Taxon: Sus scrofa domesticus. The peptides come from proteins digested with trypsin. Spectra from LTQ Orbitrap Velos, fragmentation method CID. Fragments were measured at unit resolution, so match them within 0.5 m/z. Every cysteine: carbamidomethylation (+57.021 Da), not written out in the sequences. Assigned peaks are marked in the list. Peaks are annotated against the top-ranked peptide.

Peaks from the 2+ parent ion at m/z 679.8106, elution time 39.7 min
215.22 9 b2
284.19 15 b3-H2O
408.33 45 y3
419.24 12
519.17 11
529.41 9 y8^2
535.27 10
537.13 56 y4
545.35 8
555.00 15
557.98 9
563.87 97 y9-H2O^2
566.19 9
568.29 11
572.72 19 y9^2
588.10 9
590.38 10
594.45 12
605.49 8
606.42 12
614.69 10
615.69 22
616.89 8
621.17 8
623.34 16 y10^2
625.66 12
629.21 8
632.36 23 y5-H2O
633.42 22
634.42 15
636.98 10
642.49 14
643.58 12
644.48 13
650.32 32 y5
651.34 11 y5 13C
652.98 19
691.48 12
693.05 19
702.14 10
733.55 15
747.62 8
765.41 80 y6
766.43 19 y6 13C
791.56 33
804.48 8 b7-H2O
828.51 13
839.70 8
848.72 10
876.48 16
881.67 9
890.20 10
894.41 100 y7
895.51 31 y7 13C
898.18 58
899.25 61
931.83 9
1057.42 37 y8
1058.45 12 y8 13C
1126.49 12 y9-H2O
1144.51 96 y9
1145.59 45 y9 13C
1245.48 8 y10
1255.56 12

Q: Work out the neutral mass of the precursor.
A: The m/z less the proton mass (1.00728), all multiplied by 2, is 1357.607 Da.

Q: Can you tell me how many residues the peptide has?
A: Residues: 11.

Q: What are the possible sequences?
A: LTSYEDLECTK
Chance of being right: 0.99